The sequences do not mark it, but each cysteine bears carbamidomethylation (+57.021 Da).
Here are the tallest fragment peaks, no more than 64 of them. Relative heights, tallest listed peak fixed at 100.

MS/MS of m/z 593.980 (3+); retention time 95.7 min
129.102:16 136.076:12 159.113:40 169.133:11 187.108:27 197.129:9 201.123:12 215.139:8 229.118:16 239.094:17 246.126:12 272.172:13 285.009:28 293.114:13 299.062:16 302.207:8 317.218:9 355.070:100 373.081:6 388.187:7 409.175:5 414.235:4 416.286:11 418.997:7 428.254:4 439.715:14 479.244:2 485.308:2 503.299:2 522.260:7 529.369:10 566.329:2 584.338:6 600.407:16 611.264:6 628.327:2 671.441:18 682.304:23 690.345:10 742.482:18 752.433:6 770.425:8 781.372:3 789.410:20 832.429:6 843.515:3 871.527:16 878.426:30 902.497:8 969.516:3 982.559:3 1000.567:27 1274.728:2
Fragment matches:
878.426	y8
682.304	y6
789.410	b7
129.102	y1-18
439.715	y8^2
136.076	immonium Y
690.345	b6
902.497	b8
611.264	y5
781.372	y7
Leading candidate: KFVADEVIPVAGEYDK
Match confidence: 0.90
Mods: none; Formula: C82H126N18O26; Calculated monoisotopic mass: 1778.9091 Da; Share of listed intensity explained: 21%; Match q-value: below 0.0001; Source protein: Medium-chain specific acyl-CoA dehydrogenase, mitochondrial (acdh-7, Q22781); Species: Caenorhabditis elegans; Observed mass: 1778.918 Da; Order not shown by the fragments: K1-E6, G12-K16

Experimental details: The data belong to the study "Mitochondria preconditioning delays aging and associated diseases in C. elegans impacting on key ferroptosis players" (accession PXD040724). The analysed material came from Caenorhabditis elegans. Sample details: material: whole worms; extract: tryptic digest of worm lysate. Peptides were generated by digestion with trypsin. The instrument was Q Exactive.